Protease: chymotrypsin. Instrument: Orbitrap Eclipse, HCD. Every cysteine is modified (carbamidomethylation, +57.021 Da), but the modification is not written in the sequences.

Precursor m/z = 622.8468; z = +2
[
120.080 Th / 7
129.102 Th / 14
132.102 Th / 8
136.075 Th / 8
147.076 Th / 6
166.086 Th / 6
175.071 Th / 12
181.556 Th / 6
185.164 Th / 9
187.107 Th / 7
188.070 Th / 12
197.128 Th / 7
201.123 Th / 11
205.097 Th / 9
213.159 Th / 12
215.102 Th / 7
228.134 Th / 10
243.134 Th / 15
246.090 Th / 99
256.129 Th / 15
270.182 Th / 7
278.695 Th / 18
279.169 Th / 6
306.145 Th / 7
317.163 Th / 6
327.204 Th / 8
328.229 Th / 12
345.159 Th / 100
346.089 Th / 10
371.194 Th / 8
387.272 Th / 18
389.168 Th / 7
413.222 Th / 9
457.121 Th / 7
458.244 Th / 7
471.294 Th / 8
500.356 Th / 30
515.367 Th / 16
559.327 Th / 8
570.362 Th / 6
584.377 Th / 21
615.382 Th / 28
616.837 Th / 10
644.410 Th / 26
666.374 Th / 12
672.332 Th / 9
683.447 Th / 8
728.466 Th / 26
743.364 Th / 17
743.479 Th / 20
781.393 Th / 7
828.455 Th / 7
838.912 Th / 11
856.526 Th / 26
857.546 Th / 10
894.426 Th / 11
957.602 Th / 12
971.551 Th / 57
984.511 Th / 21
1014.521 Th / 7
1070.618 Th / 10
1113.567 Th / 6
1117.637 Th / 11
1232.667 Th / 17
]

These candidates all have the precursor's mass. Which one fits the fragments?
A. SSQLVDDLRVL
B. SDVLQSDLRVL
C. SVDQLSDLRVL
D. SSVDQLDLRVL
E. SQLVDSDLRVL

Which one? D, SSVDQLDLRVL. In terms of matched b and y ions, the counts are 7 for A, 5 for B, 6 for C, 11 for D and 5 for E.

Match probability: 99%
Peak annotations:
* 132.102 = y1
* 147.076 = a2
* 175.071 = b2
* 213.159 = y2-18
* 256.129 = b3-18
* 387.272 = y3
* 389.168 = b4
* 500.356 = y4
* 615.382 = y5
* 728.466 = y6
* 856.526 = y7
* 971.551 = y8
* 1014.521 = b9
* 1070.618 = y9
Probably mixed in: KKDVIVQDDDVDCTLVEKRVL, charge 4, m/z 622.58; its peaks: b4 471.294, y4 515.367, b5 584.377, y5 644.410, b6 683.447, y6 743.479, y8 957.602, y9 1117.637, y10 1232.667